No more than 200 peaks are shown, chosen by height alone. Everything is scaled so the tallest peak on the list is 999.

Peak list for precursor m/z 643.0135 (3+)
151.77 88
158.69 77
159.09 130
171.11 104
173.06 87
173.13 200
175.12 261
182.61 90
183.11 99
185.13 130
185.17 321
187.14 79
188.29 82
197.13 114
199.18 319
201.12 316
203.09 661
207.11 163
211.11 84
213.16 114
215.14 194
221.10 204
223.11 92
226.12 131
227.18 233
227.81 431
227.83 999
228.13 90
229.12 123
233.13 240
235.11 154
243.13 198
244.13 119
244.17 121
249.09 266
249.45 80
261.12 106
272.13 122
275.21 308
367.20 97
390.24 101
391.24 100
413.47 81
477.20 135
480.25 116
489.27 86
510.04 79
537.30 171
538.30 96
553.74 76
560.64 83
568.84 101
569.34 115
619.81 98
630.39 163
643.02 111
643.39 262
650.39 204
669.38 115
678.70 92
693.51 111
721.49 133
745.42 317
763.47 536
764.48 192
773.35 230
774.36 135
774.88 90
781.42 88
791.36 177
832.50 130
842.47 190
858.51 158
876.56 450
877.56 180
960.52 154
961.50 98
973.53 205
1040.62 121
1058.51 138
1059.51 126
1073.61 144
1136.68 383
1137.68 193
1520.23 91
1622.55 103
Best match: M[+15.9949]TVELSNPYILLFDKK [99%]
Theoretical neutral mass: 1926.0172 Da
Matched intensity: 28%
Bond coverage: 10 of 15
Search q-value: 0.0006
Organism: Campylobacter jejuni
Measured neutral mass: 1926.019 Da
Peak labels: 763.47 -> y(6), 876.56 -> y(7), 1136.68 -> y(9), 275.21 -> y(2), 249.09 -> b(2), 773.35 -> b(7)-H2O, 221.10 -> a(2), 650.39 -> y(5), 1137.68 -> y(9)+i, 877.56 -> y(7)+i, 791.36 -> b(7), 537.30 -> y(4), 477.20 -> b(4), 774.36 -> b(7)-H2O+i, 669.38 -> y(11)^2, 569.34 -> y(9)^2+i, 390.24 -> y(3), 568.84 -> y(9)^2, 538.30 -> y(4)+i, 489.27 -> int LLFD

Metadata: Proteins were proteolysed with trypsin. MS/MS acquired on Orbitrap Exploris 240.